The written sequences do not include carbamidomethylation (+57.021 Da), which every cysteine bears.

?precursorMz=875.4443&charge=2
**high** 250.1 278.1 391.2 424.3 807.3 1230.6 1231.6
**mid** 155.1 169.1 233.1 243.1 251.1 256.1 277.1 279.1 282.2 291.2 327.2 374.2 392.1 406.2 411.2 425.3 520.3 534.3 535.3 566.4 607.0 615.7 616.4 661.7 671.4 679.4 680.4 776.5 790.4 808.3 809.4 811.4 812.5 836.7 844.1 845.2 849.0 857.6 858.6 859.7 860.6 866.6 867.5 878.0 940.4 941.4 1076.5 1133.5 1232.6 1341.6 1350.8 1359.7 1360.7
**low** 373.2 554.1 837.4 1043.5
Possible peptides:
#1 NYLEPGK(+8)ECVQPATK(+8)	99%
Modified residues: a heavy SILAC label on K7 and a heavy SILAC label on K15
Elemental formula: C63[13C]12H120N16[15N]4O25S
Calculated monoisotopic mass: 1748.8738 Da
Mass error: +0.1 ppm
Backbone bonds with an ion: 11 of 14
Precursor neutral mass: 1748.874 Da
Order taken from the database: N1-Y2, C9-Q11
Matched peaks:
1230.6 → y11
391.2 → b3
250.1 → a2
1231.6 → y11 M+1
278.1 → b2
424.3 → y4
256.1 → y2
392.1 → b3 M+1
811.4 → y7
1359.7 → y12
940.4 → y8
866.6 → precursor-H2O++
1076.5 → y9
155.1 → y1
425.3 → y4 M+1
520.3 → b4
1360.7 → y12 M+1
374.2 → b3-NH3
406.2 → y4-H2O or y7++
1133.5 → y10
327.2 → y3
1341.6 → y12-H2O
941.4 → y8 M+1
534.3 → y5-H2O
373.2 → b3-H2O

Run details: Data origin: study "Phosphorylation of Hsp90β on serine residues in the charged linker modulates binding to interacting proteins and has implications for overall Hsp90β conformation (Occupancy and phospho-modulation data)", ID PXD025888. The sample was prepared from Homo sapiens. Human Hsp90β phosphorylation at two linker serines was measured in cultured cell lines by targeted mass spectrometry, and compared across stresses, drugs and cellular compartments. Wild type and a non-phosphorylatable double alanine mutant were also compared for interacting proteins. Instrument of acquisition: Orbitrap Fusion. Fragment masses are of low resolution, good to about 0.5 m/z.